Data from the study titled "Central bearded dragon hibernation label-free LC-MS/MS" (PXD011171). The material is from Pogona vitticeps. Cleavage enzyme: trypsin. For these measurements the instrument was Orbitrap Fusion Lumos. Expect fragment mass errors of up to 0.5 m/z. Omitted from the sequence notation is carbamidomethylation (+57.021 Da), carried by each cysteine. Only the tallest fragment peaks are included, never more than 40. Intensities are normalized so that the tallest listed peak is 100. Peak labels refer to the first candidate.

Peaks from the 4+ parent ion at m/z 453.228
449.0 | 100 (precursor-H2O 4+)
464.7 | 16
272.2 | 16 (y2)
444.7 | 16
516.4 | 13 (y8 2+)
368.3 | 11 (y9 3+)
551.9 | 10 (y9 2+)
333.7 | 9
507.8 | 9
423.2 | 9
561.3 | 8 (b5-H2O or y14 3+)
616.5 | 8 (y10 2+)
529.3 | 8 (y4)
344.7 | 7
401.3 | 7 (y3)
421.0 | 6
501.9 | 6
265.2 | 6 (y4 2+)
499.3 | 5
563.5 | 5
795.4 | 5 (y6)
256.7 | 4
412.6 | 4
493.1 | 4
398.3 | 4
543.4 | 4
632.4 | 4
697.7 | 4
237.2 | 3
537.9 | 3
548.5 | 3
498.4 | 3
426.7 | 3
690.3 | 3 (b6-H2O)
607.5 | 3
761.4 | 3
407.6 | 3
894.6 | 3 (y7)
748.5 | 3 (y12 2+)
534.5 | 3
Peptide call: EGKTYEAHVEHKEPR (prob. 99%)
Modifications: none; Molecular formula: C78H120N24O26; Theoretical neutral mass: 1808.8806 Da; Explained intensity: 58%; Cleavages seen: 9 of 14; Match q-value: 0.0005; Organism: Pogona vitticeps